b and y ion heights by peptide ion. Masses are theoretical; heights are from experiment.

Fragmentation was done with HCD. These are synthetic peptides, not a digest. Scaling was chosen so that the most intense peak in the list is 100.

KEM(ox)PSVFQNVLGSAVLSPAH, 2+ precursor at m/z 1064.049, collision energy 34
156.0768, 100 <y1>
227.1139, 19 <y2>
258.1448, 3 <b2>
324.1666, 91 <y3>
405.1802, 11 <b3>
411.1987, 38 <y4>
524.2827, 14 <y5>
588.7896, 8 <b10^2>
623.3511, 7 <y6>
645.3315, 3 <b11^2>
673.8423, 2 <b12^2>
688.3334, 7 <b6>
694.3882, 5 <y7>
752.8768, 2 <b14^2>
781.4203, 3 <y8>
802.4111, 1 <b15^2>
835.4019, 3 <b7>
838.4418, 15 <y9>
861.9623, 2 <y17^2>
951.5258, 11 <y10>
963.4604, 3 <b8>
1050.5942, 4 <y11>
1077.5034, 4 <b9>
1164.6372, 5 <y12>
1176.5718, 4 <b10>
1289.6559, 2 <b11>
1292.6957, 2 <y13>
1439.7642, 4 <y14>

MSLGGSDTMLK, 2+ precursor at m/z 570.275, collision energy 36
147.1128, 28 <y1>
219.0798, 39 <b2>
260.1969, 18 <y2>
391.2374, 13 <y3>
492.2850, 19 <y4>
694.3440, 15 <y6>
751.3655, 22 <y7>
808.3869, 100 <y8>
921.4710, 27 <y9>
1008.5031, 27 <y10>

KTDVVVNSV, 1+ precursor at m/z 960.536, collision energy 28
230.1499, 3 <b2>
319.1612, 4 <y3>
345.1768, 11 <b3>
418.2296, 5 <y4>
444.2453, 37 <b4>
517.2980, 3 <y5>
543.3137, 88 <b5>
616.3665, 3 <y6>
642.3821, 100 <b6>
756.4250, 32 <b7>
832.4411, 2 <y8>
843.4570, 29 <b8>

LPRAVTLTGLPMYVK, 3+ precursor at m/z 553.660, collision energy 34
147.1128, 14 <y1>
211.1441, 10 <b2>
246.1812, 7 <y2>
319.1725, 24 <y5^2>
367.2452, 4 <b3>
409.2445, 21 <y3>
455.2794, 4 <b9^2>
537.3508, 12 <b5>
540.2850, 10 <y4>
637.3378, 100 <y5>
638.3984, 31 <b6>
750.4219, 7 <y6>
751.4825, 25 <b7>
773.4447, 4 <y14^2>
807.4433, 32 <y7>
852.5302, 3 <b8>
908.4910, 20 <y8>
909.5516, 51 <b9>
1022.6357, 6 <b10>